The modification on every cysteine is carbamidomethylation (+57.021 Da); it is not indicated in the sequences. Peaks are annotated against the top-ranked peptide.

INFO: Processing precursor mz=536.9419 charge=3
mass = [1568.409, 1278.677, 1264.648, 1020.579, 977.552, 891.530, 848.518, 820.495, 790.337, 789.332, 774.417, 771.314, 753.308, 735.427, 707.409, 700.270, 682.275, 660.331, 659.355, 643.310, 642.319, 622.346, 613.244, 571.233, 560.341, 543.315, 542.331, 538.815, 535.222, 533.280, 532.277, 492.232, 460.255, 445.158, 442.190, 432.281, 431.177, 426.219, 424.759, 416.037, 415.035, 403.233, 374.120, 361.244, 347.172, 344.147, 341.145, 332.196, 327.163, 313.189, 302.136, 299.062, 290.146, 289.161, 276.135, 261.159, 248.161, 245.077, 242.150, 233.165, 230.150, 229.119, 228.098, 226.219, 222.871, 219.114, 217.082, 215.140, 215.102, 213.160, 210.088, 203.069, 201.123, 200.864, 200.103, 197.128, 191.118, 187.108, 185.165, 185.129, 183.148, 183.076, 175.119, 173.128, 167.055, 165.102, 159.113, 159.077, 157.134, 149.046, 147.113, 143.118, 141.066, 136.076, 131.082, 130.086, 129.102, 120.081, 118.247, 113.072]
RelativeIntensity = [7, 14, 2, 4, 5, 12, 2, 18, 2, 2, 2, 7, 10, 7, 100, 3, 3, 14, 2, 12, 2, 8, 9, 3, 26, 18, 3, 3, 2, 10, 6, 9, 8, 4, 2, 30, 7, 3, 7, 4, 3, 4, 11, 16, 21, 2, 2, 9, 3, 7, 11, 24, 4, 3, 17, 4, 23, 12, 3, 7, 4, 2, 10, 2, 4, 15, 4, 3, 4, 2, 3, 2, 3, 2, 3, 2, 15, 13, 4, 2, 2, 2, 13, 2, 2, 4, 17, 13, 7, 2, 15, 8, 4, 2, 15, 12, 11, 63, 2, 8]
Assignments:
147.11  y1
248.16  y2
361.24  y3
432.28  y4
560.34  y5
707.41  y6
820.50  y7
891.53  y8
1020.58  y9
1264.65  y11
159.08  b2
789.33  b8
129.10  y1-H2O
130.09  y1-NH3
230.15  y2-H2O
542.33  y5-H2O
543.32  y5-NH3
141.07  b2-H2O
228.10  b3-H2O
327.16  b4-H2O
442.19  b5-H2O
571.23  b6-H2O
771.31  b8-H2O
131.08  a2
157.13  int AL-CO
159.11  int SV-CO
185.13  int AL
187.11  int SV
197.13  int LT-H2O
200.10  int QA
215.10  int VD
215.14  int LT
217.08  int DE-CO
233.17  int LF-CO
245.08  int DE
261.16  int LF
276.14  int FQ
302.14  int SVD
313.19  int QAL
332.20  int ALF
344.15  int VDE
347.17  int FQA
374.12  int DEE
431.18  int SVDE
445.16  int DEEA
460.26  int ALFQ
120.08  immonium F
Suggested sequence: GTSVDEEALFQALTK
Confidence: confident, 99%
PTMs: none
Intensity explained: 67%
Bonds covered: 11 of 14
From protein: D-isomer specific 2-hydroxyacid dehydrogenase NAD-binding domain-containing protein (BJF96_g5813, A0A2J8D4G8)
Position in protein: 237-251
Precursor neutral mass: 1607.804 Da
Residues the ladder does not order: G1-T2, S3-V4, D5-E6

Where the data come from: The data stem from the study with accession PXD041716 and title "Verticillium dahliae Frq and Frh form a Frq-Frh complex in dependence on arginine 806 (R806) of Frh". organism=Verticillium dahliae JR2. Conditions of this sample: strain: JR2; material: mycelium; medium: simulated xylem medium; time: 2 days; extract: GFP pull-down eluate. Digested with trypsin. Instrument = Q Exactive HF. Processing: isotope clusters collapsed and converted to charge 1; other peaks left as measured.